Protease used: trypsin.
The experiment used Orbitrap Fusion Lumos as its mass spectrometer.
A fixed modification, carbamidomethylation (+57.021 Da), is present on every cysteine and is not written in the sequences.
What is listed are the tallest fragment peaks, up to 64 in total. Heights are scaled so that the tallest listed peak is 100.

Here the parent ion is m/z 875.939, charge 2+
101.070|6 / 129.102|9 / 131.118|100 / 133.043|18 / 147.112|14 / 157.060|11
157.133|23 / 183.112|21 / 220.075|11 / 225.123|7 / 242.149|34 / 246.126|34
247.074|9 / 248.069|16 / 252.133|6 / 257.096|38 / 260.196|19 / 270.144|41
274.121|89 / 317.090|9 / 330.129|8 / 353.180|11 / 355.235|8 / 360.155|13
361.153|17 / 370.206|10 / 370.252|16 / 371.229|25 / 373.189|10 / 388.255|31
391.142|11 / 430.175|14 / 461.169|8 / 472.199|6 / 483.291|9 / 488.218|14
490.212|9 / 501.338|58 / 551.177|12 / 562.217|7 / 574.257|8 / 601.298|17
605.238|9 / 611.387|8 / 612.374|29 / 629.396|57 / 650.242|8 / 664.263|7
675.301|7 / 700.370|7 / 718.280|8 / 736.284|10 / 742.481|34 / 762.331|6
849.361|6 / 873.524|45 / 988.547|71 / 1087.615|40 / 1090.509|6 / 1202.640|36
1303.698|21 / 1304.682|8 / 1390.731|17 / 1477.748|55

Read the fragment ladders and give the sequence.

Precursor (2+) at m/z 875.939: neutral mass 1749.863 Da.

In the y series, reading runs from the C-terminus and begins at water plus a proton (19.018):
y1 147.112: +128.094 = K
y2 260.196: +113.084 = L/I
y3 388.255: +128.059 = Q
y4 501.338: +113.083 = L/I
y5 629.396: +128.058 = Q
y6 742.481: +113.085 = L/I
y7 873.524: +131.043 = M
y8 988.547: +115.023 = D
y9 1087.615: +99.068 = V
y10 1202.640: +115.025 = D
y11 1303.698: +101.058 = T
y12 1390.731: +87.033 = S
y13 1477.748: +87.017 = S
Taking the last y ion from MH+ leaves 273.12 = a gap that could be C(+57.02) + L/I, or S + W

b-ion ladder, read starting at the N-terminus, from a single proton (1.007):
b2 274.121: +273.114 = a gap that could be C(+57.02) + L/I, or S + W
b3 361.153: +87.032 = S
b? 664.263: +303.110 = an unresolved gap

Sequence with mass gaps: <gap 273.114>SSTDVDMLQLQLK. Mass does not tell L from I, so L stands for either.

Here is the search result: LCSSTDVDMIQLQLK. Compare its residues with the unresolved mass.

273.114: LC(cam), 273.115 by calculation
Calculated mass 1749.864 Da; observed 1749.863 Da.

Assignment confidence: confident, 99%
Explained peaks: 101.07 -> immonium Q, 129.10 -> y1-H2O, 133.04 -> immonium C(cam), 147.11 -> y1, 220.08 -> int. CS-CO, 242.15 -> int. IQ, 246.13 -> a2, 247.07 -> int. DM, 248.07 -> int. CS, 260.20 -> y2, 274.12 -> b2, 330.13 -> int. DVD, 355.24 -> int. IQL, 360.16 -> int. DMI, 361.15 -> b3, 370.21 -> int. QLQ, 371.23 -> y3-NH3, 373.19 -> int. MIQ, 388.26 -> y3, 391.14 -> int. SSTD, 430.18 -> b4-H2O, 461.17 -> int. DVDM, 483.29 -> int. IQLQ, 488.22 -> int. DMIQ, 501.34 -> y4, 612.37 -> y5-NH3, 629.40 -> y5, 664.26 -> b6, 742.48 -> y6, 873.52 -> y7, 988.55 -> y8, 1087.62 -> y9, 1202.64 -> y10, 1303.70 -> y11, 1390.73 -> y12, 1477.75 -> y13